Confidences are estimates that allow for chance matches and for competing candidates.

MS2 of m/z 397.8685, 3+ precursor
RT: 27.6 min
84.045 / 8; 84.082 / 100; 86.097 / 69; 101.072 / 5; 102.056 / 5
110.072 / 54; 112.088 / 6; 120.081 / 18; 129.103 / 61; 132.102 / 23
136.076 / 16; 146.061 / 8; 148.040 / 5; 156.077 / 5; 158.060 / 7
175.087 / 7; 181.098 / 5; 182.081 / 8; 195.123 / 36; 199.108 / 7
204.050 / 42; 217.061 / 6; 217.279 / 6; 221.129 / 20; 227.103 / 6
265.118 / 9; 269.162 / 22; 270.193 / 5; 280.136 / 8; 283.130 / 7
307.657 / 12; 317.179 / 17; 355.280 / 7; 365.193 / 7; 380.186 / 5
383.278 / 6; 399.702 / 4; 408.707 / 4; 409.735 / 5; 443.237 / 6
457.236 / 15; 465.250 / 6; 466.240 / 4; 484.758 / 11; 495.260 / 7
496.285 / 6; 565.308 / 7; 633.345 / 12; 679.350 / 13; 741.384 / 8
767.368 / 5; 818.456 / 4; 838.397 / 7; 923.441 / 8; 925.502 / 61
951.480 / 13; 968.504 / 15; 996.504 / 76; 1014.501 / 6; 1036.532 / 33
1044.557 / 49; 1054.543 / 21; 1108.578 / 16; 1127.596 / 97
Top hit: M[Oxidation]PEGKHNLHL
Est. probability: 95%
Chemical formula: C51H82N16O15S; Mass error: -2.5 ppm; Intensity explained: 42%; Bond coverage: 6 of 9
Annotated peaks: 132.102 = y1 +L | 269.162 = y2 +H | 496.285 = y4 +NL | 633.345 = y5 +H | 317.179 = y5^2 | 818.456 = y7 +GK | 409.735 = y7^2 | 1044.557 = y9 +PE | 280.136 = b5^2 | 923.441 = b8 +HNL | 465.250 = y8-H2O^2 | 181.098 = b2-CH4SO | 495.260 = b5-CH4SO | 996.504 = b9-CH4SO | 365.193 = int(HNL) | 84.045 = Imm-E-H2O | 84.082 = Imm-K-NH3 | 86.097 = Imm-L/I | 102.056 = Imm-E | 110.072 = Imm-H

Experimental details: The specimen is from Homo sapiens. Measurement was carried out with no protease digestion. For these measurements the instrument was orbitrap.